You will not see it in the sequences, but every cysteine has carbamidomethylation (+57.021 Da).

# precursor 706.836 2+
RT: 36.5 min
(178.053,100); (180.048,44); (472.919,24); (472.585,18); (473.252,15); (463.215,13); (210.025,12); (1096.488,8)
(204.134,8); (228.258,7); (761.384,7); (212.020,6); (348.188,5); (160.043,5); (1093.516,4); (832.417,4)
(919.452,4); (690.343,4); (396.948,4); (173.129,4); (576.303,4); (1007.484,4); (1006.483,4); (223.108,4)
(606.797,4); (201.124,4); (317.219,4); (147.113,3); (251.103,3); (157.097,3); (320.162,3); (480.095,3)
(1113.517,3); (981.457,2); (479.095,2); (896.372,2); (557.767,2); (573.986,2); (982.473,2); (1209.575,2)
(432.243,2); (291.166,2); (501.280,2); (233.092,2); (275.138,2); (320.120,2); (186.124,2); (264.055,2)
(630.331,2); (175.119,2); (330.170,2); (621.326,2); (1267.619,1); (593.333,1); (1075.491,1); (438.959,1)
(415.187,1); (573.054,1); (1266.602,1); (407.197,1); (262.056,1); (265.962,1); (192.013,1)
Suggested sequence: GVYSSSAANIDGSGK (secure)
Monoisotopic mass: 1411.6579 Da
Explained intensity: 20%
Cleavages seen: 13 of 14
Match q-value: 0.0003
Observed mass: 1411.657 Da
Order not shown by the fragments: G1-V2
Interpreted peaks:
147.113	y_1
157.097	b_2
186.124	y_2-H2O
204.134	y_2
291.166	y_3
320.162	b_3
348.188	y_4
407.197	b_4
463.215	y_5
576.303	y_6
690.343	y_7
761.384	y_8
832.417	y_9
919.452	y_10
1006.483	y_11
1007.484	y_11 isotope
1075.491	y_12-H2O
1093.516	y_12

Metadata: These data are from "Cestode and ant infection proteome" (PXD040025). The sample analysed here came from Temnothorax nylanderi. The study asks how the cestode Anomotaenia brevis changes its ant intermediate host Temnothorax nylanderi, which lives longer and changes behaviour and colour when infected. Haemolymph proteomes of infected ants and uninfected ants were compared to find parasite-secreted proteins and shifts in host proteins. The protease here was trypsin. Run on Q Exactive HF, fragmented with HCD.